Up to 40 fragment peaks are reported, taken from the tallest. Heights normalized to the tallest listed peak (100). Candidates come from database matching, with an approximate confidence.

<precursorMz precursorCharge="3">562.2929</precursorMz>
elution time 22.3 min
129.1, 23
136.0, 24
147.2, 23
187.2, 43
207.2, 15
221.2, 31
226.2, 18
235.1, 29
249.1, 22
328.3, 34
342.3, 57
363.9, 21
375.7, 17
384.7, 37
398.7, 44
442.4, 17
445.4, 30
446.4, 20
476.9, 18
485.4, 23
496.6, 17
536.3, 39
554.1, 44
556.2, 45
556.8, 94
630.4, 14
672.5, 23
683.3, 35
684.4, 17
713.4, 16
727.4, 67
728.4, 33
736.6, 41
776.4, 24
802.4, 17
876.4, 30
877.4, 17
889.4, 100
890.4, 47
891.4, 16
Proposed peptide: ELRHFISGDEPKEK (0.90)
Mods: none
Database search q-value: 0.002
From protein: 2',3'-cyclic-nucleotide 3'-phosphodiesterase (Cnp, P16330)
Protein positions: 221-234
Organism: Mus musculus
Order not fixed by the main ion series: E1-H4, G8-D9, E10-E13
Fragment annotation:
129.1 y1-H2O+
147.2 y1+
342.3 b5++
398.7 b6++
442.4 b7++
445.4 y8++
536.3 b4+
556.2 parent-H2O+++
630.4 y5+
683.3 b5+
684.4 b5+ M+1
802.4 y7+
889.4 y8+
890.4 y8+ M+1

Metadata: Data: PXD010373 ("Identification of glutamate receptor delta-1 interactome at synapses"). Species: Mus musculus. The peptides result from digestion with trypsin. Which instrument and fragmentation? Orbitrap Fusion Lumos and HCD. MS2 resolution: low (0.5 m/z tolerance).